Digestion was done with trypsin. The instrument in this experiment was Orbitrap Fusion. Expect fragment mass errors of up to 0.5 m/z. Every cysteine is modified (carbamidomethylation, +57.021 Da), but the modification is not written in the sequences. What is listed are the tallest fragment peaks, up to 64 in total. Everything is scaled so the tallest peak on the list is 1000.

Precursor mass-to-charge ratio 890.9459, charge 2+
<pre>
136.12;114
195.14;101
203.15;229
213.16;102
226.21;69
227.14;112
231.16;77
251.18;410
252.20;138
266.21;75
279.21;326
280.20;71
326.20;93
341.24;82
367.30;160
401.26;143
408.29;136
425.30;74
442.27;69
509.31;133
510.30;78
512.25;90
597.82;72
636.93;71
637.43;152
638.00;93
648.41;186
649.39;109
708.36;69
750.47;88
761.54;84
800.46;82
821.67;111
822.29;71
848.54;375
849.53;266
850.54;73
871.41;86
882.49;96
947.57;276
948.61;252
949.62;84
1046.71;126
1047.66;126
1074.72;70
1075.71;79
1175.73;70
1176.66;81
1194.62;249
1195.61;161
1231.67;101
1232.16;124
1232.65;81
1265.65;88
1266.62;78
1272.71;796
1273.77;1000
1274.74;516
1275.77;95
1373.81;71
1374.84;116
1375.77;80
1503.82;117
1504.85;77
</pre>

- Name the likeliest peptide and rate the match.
  1) FMETPEVVSISEVTGR (confidence 99%)

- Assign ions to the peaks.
  648.41 -> y6 | 761.54 -> y7 | 848.54 -> y8 | 947.57 -> y9 | 1046.71 -> y10 | 1175.73 -> y11 | 1272.71 -> y12 | 636.93 -> y12 2+ | 1373.81 -> y13 | 279.21 -> b2 | 408.29 -> b3 | 509.31 -> b4 | 251.18 -> a2